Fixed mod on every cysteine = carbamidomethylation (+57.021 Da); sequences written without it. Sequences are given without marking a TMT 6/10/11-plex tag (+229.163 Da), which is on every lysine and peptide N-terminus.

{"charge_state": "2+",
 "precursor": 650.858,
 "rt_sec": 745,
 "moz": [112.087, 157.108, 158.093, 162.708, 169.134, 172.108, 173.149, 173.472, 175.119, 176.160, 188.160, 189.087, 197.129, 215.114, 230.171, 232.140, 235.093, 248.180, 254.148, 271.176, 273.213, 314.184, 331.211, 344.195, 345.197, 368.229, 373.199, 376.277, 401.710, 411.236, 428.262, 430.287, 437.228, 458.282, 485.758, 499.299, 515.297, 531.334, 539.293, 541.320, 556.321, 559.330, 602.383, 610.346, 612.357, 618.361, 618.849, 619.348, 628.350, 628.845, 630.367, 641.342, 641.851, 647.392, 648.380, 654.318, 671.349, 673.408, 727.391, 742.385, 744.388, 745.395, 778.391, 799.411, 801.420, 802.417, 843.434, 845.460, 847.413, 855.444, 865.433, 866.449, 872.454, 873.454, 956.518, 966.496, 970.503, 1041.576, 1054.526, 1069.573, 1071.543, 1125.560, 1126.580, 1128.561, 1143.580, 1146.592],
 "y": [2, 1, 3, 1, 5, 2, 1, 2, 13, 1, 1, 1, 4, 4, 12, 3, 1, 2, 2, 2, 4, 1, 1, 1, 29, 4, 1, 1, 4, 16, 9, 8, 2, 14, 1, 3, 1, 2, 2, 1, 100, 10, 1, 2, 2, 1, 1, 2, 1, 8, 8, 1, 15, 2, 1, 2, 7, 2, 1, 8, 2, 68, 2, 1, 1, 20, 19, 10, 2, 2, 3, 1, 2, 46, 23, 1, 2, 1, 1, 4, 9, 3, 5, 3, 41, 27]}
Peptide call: DITADGAPVGR - 99%
Calculated monoisotopic mass: 1299.6986 Da; Matched intensity: 75%; Measured neutral mass: 1299.701 Da; Termini: one end was not made by the enzyme; Order taken from the database: none
Marked peaks: y1 175.119 | y2 232.140 | y3 331.211 | y4 428.262 | y5 499.299 | y6 556.321 | y7 671.349 | y8 742.385 | y9 843.434 | y10 956.518 | b1 345.197 | b2 458.282 | b3 559.330 | b4 630.367 | b5 745.395 | b6 802.417 | b7 873.454 | b8 970.503 | b9 1069.573 | y1-H2O 157.108 | y1-NH3 158.093 | y2-NH3 215.114 | y3-NH3 314.184 | y4-NH3 411.236 | y6-NH3 539.293 | y7-NH3 654.318 | b3-H2O 541.320 | b4-H2O 612.357 | b5-H2O 727.391 | b7-H2O 855.444 | a2 430.287 | a3 531.334 | a7 845.460 | a9 1041.576 | p-H2O++ 641.851 | int(PV-CO) 169.134 | int(PV) 197.129 | int(PVG) 254.148 | immonium R-NH3 112.087 | tag ion 230.171

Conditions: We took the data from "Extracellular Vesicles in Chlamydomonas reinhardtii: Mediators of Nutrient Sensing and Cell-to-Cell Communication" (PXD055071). The sample originates from Chlamydomonas reinhardtii. Sample conditions: material: extracellular vesicles from culture medium. Proteins were digested with trypsin. Instrument and fragmentation method: Orbitrap Fusion, HCD.